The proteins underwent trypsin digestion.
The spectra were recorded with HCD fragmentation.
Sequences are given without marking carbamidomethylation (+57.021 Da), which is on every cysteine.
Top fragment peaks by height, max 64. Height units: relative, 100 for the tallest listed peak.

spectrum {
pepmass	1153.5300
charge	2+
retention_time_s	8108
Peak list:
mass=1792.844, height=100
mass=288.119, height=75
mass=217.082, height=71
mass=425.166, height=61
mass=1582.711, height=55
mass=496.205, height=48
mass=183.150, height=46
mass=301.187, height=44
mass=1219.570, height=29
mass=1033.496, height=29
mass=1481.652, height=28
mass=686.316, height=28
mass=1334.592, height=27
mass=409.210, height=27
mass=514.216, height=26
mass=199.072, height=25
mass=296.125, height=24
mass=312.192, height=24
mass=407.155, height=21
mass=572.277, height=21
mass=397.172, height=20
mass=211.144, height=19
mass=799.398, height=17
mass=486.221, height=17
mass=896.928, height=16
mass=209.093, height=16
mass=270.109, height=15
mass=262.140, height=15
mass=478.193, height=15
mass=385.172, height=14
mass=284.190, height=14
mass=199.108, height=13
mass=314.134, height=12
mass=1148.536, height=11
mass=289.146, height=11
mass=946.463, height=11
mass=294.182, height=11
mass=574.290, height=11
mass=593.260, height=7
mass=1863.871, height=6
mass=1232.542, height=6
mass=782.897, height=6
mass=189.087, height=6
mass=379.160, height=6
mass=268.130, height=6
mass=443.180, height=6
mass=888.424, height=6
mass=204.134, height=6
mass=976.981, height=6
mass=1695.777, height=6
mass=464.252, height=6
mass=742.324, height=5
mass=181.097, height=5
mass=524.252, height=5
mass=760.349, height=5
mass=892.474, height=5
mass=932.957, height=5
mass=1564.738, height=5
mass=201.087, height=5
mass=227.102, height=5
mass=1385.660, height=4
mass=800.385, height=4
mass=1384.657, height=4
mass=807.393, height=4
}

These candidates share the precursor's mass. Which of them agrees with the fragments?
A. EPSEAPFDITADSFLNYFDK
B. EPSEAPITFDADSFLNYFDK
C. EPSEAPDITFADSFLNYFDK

B
Number of matched b and y ions: 17 for A, 20 for B and 17 for C.

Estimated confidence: 99%
Assigned peaks: internal PI-28 183.150, internal SE-28 189.087, internal SE-18 199.072, a2 199.108, internal EA 201.087, b2-18 209.093, internal PI 211.144, internal SE 217.082, b2 227.102, y2 262.140, internal SEA-18 270.109, internal SEA 288.119, internal PIT-18 294.182, b3-18 296.125, internal PIT 312.192, b3 314.134, internal PSEA 385.172, y3 409.210, b4-18 425.166, b4 443.180, a5 486.221, b5-18 496.205, b5 514.216, y4 572.277, internal PITFD 574.290, b6-18 593.260, y5 686.316, y6 799.398, b8-18 807.393, y15-17^2+ 888.424, y15^2+ 896.928, y7 946.463, y8 1033.496, y9 1148.536, y10 1219.570, y11 1334.592, y12 1481.652, y13 1582.711, y14 1695.777, y15 1792.844, y16 1863.871